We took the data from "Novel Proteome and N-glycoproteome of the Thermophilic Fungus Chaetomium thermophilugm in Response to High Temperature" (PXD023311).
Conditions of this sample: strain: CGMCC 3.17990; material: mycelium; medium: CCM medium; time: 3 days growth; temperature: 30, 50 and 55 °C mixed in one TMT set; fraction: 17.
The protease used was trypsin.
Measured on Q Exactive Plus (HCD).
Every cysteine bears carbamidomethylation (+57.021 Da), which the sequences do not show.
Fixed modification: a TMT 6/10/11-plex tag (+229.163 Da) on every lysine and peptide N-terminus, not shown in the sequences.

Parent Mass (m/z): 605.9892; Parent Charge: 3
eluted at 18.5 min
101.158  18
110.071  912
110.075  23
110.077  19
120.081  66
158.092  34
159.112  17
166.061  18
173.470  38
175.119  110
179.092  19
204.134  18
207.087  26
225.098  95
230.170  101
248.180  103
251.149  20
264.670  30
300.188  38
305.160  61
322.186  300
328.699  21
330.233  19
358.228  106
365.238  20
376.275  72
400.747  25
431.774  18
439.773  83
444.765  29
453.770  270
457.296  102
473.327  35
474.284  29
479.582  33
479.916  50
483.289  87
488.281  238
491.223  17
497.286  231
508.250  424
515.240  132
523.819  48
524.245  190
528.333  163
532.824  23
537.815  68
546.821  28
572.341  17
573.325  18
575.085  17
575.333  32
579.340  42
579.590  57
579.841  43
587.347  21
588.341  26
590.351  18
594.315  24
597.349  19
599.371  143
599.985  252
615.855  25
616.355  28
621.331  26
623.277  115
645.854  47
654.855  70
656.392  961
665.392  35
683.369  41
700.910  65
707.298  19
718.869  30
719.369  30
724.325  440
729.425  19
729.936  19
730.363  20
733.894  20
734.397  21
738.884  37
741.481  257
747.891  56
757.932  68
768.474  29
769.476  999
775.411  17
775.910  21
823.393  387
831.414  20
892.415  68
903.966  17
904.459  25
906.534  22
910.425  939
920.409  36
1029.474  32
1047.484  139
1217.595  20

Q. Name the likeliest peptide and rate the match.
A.
1. QVAAGLHSVTDGEFR: almost certain

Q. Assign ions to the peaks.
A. immonium H at 110.071, immonium F at 120.081, y1-NH3 at 158.092, y1 at 175.119, int(HS-H2O) at 207.087, int(HS) at 225.098, intact tag at 230.170, int(LH) at 251.149, y2-NH3 at 305.160, y2 at 322.186, a1 at 330.233, b1 at 358.228, b7-H2O(2+) at 444.765, b7(2+) at 453.770, b2 at 457.296, b8-H2O(2+) at 488.281, y4-NH3 at 491.223, b8(2+) at 497.286, y4 at 508.250, y9-H2O(2+) at 515.240, y9(2+) at 524.245, b3 at 528.333, b9-H2O(2+) at 537.815, b9(2+) at 546.821, b10-H2O(2+) at 588.341, b10(2+) at 597.349, b4 at 599.371, p-H2O(3+) at 599.985, y5 at 623.277, b11-H2O(2+) at 645.854, b11(2+) at 654.855, b5 at 656.392, b12(2+) at 683.369, y6-NH3 at 707.298, y6 at 724.325, b13-H2O(2+) at 738.884, a6 at 741.481, b13(2+) at 747.891, b6 at 769.476, y7 at 823.393, y8-H2O at 892.415, b7 at 906.534, y8 at 910.425, y9-H2O at 1029.474, y9 at 1047.484, y11 at 1217.595

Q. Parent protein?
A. Cobalamin-independent methionine synthase MetE C-terminal/archaeal domain-containing protein (CTHT_0019270, G0S313, Chaetomium thermophilum), residues 55 to 69.

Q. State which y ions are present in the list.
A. y1, y2, y4, y5, y6, y7, y8, y9 and y11.